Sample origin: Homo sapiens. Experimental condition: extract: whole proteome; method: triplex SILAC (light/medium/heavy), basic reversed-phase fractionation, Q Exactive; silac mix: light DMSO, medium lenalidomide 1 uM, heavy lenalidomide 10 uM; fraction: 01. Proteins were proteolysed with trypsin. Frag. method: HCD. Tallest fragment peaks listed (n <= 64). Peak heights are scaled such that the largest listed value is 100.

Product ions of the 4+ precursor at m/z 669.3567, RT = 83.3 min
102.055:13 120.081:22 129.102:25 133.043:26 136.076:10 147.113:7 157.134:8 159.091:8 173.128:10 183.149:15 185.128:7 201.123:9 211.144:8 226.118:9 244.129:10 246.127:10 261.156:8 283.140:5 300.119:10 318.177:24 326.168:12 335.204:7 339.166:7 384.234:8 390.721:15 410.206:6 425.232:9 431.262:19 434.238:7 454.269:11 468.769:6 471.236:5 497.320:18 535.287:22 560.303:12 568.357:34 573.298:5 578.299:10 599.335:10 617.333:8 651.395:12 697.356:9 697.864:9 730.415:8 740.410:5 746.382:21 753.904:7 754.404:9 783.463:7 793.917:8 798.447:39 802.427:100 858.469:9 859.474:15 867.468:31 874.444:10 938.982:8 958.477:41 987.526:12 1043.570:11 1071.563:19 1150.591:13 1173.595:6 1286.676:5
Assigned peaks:
- 147.113: y1 +K
- 261.156: y2 +N
- 318.177: y3 +G
- 431.262: y4 +I
- 560.303: y5 +E
- 746.382: y6 +W
- 874.444: y7 +Q
- 987.526: y8 +L
- 1150.591: y9 +Y
- 697.356: y11++ +DK
- 753.904: y12++ +L
- 802.427: y13++ +P
- 535.287: y13+++
- 938.982: y15++ +C(cam)L
- 384.234: b3 +RLN
- 497.320: b4 +L
- 568.357: b5 +A
- 335.204: b6++ +T
- 798.447: b7 +E
- 958.477: b8 +C(cam)
- 1071.563: b9 +L
- 129.102: y1-H2O
- 244.129: y2-NH3
- 793.917: y13-NH3++
- 651.395: b6-H2O
- 390.721: b7-H2O++
- 754.404: b13-NH3++
- 1043.570: a9
- 157.134: internal LA-CO
- 183.149: internal LP-CO
- 185.128: internal LA
- 211.144: internal LP
- 454.269: internal PLDK
- 617.333: internal PLDKY
- 730.415: internal PLDKYL
- 102.055: Imm-E
- 133.043: Imm-C(cam)
- 136.076: Imm-Y
- 159.091: Imm-W
- 697.864: y11++ M+1
Candidate: RLNLATEC(cam)LPLDKYLQWEIGNK
ID confidence: near certain, 99%
Formula: C120H192N32O35S
Precursor mass error: +1.1 ppm